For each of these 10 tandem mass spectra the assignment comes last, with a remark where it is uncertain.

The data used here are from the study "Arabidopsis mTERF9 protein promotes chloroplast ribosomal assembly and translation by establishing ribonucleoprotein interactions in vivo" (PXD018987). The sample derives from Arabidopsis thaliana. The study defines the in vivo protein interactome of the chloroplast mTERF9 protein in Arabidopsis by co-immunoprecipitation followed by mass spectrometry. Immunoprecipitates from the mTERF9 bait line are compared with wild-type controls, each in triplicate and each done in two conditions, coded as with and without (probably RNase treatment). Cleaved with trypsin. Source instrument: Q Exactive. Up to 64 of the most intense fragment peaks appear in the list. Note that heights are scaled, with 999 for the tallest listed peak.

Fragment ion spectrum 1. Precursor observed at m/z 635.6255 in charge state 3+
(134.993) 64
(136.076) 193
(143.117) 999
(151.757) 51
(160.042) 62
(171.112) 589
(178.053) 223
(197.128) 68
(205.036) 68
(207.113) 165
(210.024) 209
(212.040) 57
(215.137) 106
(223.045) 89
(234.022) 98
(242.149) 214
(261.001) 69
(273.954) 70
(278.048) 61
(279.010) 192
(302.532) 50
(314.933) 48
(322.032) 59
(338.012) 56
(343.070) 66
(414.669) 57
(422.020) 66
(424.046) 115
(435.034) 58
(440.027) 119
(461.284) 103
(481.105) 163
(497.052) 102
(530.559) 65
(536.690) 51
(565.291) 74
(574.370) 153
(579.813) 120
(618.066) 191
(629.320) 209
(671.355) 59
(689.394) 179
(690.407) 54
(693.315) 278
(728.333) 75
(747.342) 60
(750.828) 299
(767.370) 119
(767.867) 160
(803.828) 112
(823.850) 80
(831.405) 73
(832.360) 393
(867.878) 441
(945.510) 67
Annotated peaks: 461.284 is y4, 574.370 is y5, 689.394 is y6, 945.510 is y8, 693.315 is y12++, 750.828 is y13++, 832.360 is y14++, 867.878 is y15++, 171.112 is b2, 242.149 is b3, 823.850 is y14-NH3++, 143.117 is a2, 197.128 is int IT-H2O, 215.137 is int IT, 136.076 is imm(Y)
Best candidate: GLAYDTSDDQQDITRGK and a sodium ion in place of a proton (+21.982 Da), position not fixed by the fragments
Reliability: probable
Alternatives: nothing close

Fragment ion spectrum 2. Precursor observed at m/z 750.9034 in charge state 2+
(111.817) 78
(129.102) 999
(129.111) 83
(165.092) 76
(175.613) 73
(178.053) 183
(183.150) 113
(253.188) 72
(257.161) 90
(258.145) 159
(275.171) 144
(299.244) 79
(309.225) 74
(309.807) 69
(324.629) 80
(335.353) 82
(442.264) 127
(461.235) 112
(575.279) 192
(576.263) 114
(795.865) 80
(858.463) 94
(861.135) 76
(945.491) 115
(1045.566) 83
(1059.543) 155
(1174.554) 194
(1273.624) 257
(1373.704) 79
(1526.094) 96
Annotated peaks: 1059.543 is y10, 1174.554 is y11, 1273.624 is y12, 442.264 is b4, 309.225 is b3-H2O, 299.244 is a3, 258.145 is int AVS
Best candidate: KVVDIVGNEDAVSR
Reliability: uncertain
Alternatives: nothing close

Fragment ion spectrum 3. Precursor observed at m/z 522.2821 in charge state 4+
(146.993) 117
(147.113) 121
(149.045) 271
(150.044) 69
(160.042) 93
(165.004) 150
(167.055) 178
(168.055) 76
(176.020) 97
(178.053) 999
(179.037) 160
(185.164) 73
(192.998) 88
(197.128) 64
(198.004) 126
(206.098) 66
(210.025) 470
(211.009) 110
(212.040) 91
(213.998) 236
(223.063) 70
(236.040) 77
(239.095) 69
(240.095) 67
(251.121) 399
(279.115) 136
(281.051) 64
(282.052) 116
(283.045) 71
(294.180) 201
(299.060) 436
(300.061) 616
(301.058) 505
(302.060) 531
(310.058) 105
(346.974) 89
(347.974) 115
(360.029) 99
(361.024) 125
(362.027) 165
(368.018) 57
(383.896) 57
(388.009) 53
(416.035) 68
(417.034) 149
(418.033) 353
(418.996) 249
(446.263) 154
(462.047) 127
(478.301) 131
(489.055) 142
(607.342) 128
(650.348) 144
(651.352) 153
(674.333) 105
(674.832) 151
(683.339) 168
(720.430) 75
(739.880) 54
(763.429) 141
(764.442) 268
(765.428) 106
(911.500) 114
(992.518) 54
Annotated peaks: 147.113 is y1, 294.180 is y2, 478.301 is y4, 607.342 is y5, 720.430 is y6, 674.832 is y12++, 683.339 is b12++, 739.880 is b13++, 674.333 is b12-H2O++
Best candidate: QINKPRPVDDSDLEAIFK via the M+1 peak
Reliability: probable
Alternatives: nothing close
Theoretical neutral mass: 2084.0902 Da
Share of listed intensity explained: 10%
Bonds covered: 6 of 17
Residues whose order the peaks leave open: Q1-R6, P7-D12, A15-I16

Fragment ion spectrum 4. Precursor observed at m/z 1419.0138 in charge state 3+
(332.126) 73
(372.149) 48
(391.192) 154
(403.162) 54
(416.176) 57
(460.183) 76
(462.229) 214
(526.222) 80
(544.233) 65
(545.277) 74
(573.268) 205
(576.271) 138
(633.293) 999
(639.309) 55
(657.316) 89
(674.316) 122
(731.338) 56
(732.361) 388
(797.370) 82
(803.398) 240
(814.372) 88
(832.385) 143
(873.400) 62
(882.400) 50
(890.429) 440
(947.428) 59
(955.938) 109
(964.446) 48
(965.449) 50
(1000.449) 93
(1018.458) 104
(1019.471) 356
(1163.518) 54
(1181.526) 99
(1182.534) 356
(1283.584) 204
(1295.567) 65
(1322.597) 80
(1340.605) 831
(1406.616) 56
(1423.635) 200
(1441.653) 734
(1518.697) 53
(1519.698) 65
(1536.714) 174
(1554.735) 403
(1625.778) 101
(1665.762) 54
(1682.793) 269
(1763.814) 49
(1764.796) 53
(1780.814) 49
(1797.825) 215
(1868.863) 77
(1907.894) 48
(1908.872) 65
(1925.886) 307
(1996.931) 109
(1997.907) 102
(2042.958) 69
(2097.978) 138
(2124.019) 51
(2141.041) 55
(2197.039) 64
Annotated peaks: -
Best candidate: unknown

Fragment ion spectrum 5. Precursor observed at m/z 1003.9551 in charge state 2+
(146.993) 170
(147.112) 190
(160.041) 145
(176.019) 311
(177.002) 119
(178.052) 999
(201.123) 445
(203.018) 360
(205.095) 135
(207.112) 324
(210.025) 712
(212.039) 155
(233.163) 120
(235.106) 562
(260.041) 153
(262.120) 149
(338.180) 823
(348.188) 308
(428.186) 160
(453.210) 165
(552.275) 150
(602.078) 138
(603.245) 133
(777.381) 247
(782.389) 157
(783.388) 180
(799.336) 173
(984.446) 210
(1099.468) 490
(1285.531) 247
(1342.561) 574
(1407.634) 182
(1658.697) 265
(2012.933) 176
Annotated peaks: 338.180 is y2, 453.210 is y3, 552.275 is y4, 782.389 is y6, 984.446 is y8, 1099.468 is y9, 1285.531 is y10, 1342.561 is y11, 1658.697 is y14, 235.106 is b2, 348.188 is b3, 207.112 is a2, 201.123 is int IS, 783.388 is y6 isotope
Best candidate: SFISTQGWDSDMVVDYR via the M+1 peak
Reliability: secure
Alternatives: nothing close
Theoretical neutral mass: 2004.8887 Da
Share of listed intensity explained: 50%
Bonds covered: 10 of 16
Residues whose order the peaks leave open: S1-F2, S4-Q6, S10-D11, M12-V13, Y16-R17

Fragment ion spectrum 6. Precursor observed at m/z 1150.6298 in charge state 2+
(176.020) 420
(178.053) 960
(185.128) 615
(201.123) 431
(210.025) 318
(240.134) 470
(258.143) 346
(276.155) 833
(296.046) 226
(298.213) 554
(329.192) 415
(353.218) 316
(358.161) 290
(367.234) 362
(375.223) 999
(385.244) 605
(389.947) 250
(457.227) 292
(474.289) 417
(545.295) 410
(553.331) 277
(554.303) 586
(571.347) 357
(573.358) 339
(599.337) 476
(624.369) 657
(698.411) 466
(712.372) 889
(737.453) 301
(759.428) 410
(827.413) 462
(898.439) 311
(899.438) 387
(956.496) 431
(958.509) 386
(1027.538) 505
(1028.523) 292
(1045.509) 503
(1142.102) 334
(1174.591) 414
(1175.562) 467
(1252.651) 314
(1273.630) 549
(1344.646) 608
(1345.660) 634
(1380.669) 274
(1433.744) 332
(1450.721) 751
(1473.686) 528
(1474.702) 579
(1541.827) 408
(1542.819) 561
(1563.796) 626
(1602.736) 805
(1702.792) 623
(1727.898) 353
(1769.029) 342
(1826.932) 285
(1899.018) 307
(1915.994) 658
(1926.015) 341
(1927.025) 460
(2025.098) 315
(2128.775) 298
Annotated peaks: 276.155 is y2, 375.223 is y3, 474.289 is y4, 573.358 is y5, 759.428 is y7, 1450.721 is y14, 1563.796 is y15, 1915.994 is y19, 958.509 is y19++, 185.128 is b2, 298.213 is b3, 385.244 is b4, 553.331 is b6, 624.369 is b7, 737.453 is b8, 1541.827 is b16, 1727.898 is b18, 1826.932 is b19, 1926.015 is b20, 2025.098 is b21, 258.143 is y2-H2O, 367.234 is b4-H2O, 1142.102 is precursor-NH3++, 240.134 is int PAA, 353.218 is int PAAL, 1542.819 is b16 isotope, 1927.025 is b20 isotope
Best candidate: ALLSPAALIAQNAGVEGEVVVEK, carrying a sodium ion in place of a proton (+21.982 Da) at an undetermined site
Reliability: probable
Alternatives: nothing close

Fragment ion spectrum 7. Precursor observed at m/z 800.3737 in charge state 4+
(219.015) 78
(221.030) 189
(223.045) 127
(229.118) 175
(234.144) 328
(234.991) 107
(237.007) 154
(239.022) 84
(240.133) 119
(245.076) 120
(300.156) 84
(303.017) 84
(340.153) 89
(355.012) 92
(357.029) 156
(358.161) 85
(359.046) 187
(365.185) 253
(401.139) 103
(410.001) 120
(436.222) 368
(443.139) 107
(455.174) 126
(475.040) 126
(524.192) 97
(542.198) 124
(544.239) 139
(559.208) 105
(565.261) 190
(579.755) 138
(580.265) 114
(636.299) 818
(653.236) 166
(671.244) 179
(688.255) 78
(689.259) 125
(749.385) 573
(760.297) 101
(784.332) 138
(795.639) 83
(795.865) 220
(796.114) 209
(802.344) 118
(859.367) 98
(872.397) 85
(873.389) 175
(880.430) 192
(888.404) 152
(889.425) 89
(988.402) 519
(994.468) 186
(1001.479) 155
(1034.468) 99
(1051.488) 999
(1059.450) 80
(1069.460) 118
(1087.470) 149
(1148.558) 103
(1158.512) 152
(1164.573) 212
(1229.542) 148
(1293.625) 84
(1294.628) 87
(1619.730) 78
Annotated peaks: 234.144 is y2, 365.185 is y3, 436.222 is y4, 565.261 is y5, 636.299 is y6, 749.385 is y7, 229.118 is b2, 358.161 is b3, 689.259 is b6, 802.344 is b7, 873.389 is b8, 988.402 is b9, 1087.470 is b10, 1158.512 is b11, 1229.542 is b12, 340.153 is b3-H2O, 455.174 is b4-H2O, 671.244 is b6-H2O, 784.332 is b7-H2O, 1069.460 is b10-H2O, 245.076 is int ED, 300.156 is int LAD, 401.139 is int GNND
Best candidate: EVEDSELADVAAVSAGNNDEIGNM[Oxidation]IAEAMSK via the M+3 peak
Reliability: favoured
Alternatives: nothing close

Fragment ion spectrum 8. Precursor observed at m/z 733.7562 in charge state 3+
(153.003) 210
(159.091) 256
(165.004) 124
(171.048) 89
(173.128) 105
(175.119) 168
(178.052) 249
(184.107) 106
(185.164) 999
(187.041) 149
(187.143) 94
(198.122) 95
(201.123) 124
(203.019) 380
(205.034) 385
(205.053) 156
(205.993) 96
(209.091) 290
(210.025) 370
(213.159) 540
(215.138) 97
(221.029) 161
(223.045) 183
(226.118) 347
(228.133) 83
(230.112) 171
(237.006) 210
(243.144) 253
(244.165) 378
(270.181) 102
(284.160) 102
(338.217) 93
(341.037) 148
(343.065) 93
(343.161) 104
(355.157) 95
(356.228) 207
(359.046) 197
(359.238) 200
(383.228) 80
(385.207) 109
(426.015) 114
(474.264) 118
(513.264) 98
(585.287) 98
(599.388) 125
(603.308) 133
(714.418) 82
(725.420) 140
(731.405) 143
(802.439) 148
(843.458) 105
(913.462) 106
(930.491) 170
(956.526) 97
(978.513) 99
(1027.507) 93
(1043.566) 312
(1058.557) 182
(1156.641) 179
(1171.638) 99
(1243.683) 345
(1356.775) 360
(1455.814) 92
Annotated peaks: 244.165 is y2, 599.388 is y5, 714.418 is y6, 843.458 is y7, 956.526 is y8, 1043.566 is y9, 1156.641 is y10, 1243.683 is y11, 1356.775 is y12, 1455.814 is y13, 213.159 is b2, 383.228 is b4-H2O, 725.420 is b7-H2O, 185.164 is a2, 343.161 is int DNL, 356.228 is int NLK
Best candidate: VLTSLTQVLSLSLEDNLKPK via the M+1 peak
Reliability: favoured
Alternatives: VLTSLTQ[Deamidated]VLSLSLEDNLKPK, outside chance

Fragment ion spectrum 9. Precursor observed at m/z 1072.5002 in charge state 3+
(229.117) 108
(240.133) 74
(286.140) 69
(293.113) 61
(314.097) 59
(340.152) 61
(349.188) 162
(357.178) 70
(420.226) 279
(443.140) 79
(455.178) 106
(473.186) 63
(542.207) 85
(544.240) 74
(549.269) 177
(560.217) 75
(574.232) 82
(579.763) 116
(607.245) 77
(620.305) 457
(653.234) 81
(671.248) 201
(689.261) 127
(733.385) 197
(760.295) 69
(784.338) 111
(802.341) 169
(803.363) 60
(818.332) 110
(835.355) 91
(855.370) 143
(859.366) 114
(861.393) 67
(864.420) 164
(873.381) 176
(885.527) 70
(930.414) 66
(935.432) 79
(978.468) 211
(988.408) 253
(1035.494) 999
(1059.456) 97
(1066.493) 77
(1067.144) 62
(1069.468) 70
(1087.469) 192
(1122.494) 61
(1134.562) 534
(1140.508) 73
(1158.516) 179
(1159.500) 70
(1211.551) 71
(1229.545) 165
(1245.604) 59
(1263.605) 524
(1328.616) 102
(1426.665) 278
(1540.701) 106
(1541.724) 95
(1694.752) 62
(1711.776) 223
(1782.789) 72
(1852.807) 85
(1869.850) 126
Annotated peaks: 349.188 is y3, 420.226 is y4, 549.269 is y5, 620.305 is y6, 733.385 is y7, 229.117 is b2, 473.186 is b4, 560.217 is b5, 689.261 is b6, 802.341 is b7, 873.381 is b8, 988.408 is b9, 1087.469 is b10, 1158.516 is b11, 1229.545 is b12, 1328.616 is b13, 340.152 is b3-H2O, 455.178 is b4-H2O, 542.207 is b5-H2O, 671.248 is b6-H2O, 784.338 is b7-H2O, 855.370 is b8-H2O, 1069.468 is b10-H2O, 1140.508 is b11-H2O, 1211.551 is b12-H2O, 286.140 is int ADV, 293.113 is int YE, 357.178 is int ADVA
Best candidate: EVEDSELADVAAVSAGNNYEVGNM[Oxidation]IAEAMAK via the M+2 peak
Reliability: favoured
Alternatives: nothing close

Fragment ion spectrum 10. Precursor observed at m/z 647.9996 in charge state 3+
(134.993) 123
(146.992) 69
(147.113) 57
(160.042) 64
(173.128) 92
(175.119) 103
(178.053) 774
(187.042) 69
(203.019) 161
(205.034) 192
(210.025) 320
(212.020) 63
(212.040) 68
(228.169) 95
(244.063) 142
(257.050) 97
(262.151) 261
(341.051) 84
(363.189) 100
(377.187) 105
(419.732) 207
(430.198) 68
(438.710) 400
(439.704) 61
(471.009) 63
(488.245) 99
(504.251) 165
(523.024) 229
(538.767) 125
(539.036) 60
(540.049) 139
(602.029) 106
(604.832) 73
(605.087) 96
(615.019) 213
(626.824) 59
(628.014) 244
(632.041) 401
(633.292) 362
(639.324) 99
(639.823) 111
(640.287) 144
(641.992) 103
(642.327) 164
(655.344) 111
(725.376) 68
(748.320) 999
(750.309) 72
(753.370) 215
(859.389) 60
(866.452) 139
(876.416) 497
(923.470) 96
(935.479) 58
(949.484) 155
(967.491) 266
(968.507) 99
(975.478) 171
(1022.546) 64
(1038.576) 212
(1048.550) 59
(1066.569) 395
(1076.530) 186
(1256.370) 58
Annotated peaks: 175.119 is y1, 262.151 is y2, 504.251 is y4, 633.292 is y5, 748.320 is y6, 876.416 is y7, 438.710 is y7++, 975.478 is y8, 488.245 is y8++, 1076.530 is y9, 538.767 is y9++, 640.287 is b5, 753.370 is b6, 377.187 is b6++, 866.452 is b7, 967.491 is b8, 1066.569 is b9, 655.344 is b11++, 859.389 is y7-NH3, 430.198 is y7-NH3++, 949.484 is b8-H2O, 1048.550 is b9-H2O, 725.376 is a6, 1038.576 is a9, 641.992 is precursor-H2O+++, 642.327 is precursor-NH3+++, 228.169 is int VK
Best candidate: C[Pyro-carbamidomethyl]KPRDIITVKDEQNSR
Reliability: favoured
Alternatives: nothing close